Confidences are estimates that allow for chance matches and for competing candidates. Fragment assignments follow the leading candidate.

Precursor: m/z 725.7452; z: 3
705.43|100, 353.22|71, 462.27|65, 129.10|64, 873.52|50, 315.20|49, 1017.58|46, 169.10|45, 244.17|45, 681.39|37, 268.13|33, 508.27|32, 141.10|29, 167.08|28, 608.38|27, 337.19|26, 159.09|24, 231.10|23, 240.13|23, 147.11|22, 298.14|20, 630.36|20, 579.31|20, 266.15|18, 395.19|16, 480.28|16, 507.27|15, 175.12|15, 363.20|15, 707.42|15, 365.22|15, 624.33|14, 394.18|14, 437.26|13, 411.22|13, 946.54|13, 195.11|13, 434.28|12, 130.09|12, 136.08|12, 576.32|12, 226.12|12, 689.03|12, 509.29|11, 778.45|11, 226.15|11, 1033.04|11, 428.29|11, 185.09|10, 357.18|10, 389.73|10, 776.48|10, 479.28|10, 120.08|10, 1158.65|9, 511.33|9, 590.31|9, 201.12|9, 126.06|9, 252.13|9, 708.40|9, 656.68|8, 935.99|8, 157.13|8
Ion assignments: 147.11 y1 +K | 244.17 y2 +P | 511.33 y5 +PAV | 608.38 y6 +P | 705.43 y7 +P | 353.22 y7 2+ | 776.48 y8 +A | 873.52 y9 +P | 437.26 y9 2+ | 1158.65 y12 +PST | 681.39 b7 | 778.45 b8 +P | 389.73 b8 2+ | 946.54 b10 +PA | 1017.58 b11 +A | 509.29 b11 2+ | 129.10 y1-H2O | 130.09 y1-NH3 | 226.15 y2-H2O | 479.28 y10-NH3 2+ | 240.13 PAA internal | 266.15 APP internal | 298.14 AEP internal | 337.19 PAAP internal | 357.18 APST internal | 363.20 PAPP internal | 365.22 PPAV internal | 462.27 PPPAV internal
Rank 1: LKAEPAAPPAAPSTPAPPPAVPK
Est. probability: 0.98
Modified residues: none | Formula: C101H163N25O28 | Calculated monoisotopic mass: 2174.2099 Da | Explained intensity: 56% | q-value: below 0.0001 | Protein match: Protein PRRC2A (PRRC2A, P48634) | Observed mass: 2174.214 Da

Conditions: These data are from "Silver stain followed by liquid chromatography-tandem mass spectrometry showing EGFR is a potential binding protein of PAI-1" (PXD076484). Sample origin: Homo sapiens. Recorded for this sample: strain: Panc-1; material: pancreatic ductal adenocarcinoma cells; treatment: pull-down with bait Flag-PAI-1; extract: anti-Flag immunoprecipitate. Digestion enzyme: trypsin. The peptide ions were fragmented by HCD; the mass spectrometer was Q Exactive Plus.